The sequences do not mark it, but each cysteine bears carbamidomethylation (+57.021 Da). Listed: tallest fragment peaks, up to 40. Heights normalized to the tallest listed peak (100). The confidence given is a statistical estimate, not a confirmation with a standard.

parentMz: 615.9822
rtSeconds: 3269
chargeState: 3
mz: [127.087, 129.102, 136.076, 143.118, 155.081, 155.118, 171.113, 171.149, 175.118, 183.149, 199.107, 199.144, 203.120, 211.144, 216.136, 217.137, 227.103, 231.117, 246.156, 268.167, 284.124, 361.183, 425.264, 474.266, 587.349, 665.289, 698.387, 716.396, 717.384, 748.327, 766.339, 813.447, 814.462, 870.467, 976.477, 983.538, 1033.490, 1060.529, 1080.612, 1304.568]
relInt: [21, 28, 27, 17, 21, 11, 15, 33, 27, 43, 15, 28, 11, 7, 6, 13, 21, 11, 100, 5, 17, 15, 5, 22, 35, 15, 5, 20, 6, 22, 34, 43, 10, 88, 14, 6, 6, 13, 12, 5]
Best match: SKGGDGYTPIGPELIDAR
Estimated confidence: 99%
Also possible: none
Chemical formula: C80H128N22O28
Precursor error: -1.1 ppm
Cleavages seen: 12 of 17
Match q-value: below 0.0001
Neutral mass: 1844.925 Da
Residues whose order the peaks leave open: S1-K2, G3-Y7
Peak labels: 127.087: int. GP-28, 136.076: immonium Y, 143.118: int. IG-28, 155.081: int. GP, 171.113: int. IG, 175.118: y1, 183.149: int. PI-28, 199.107: b2-17, 211.144: int. PI, 216.136: b2, 227.103: int. PE, 246.156: y2, 268.167: int. PIG, 284.124: int. GPE, 361.183: y3, 474.266: y4, 587.349: y5, 665.289: b7, 698.387: y6-18, 716.396: y6, 748.327: b8-18, 766.339: b8, 813.447: y7, 870.467: y8, 976.477: b10, 983.538: y9, 1033.490: b11, 1080.612: y10

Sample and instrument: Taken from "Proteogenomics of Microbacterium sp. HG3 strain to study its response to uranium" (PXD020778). In terms of species, the sample is from Microbacterium sp. Digestion of the proteins employed trypsin. The instrument used was Q Exactive HF.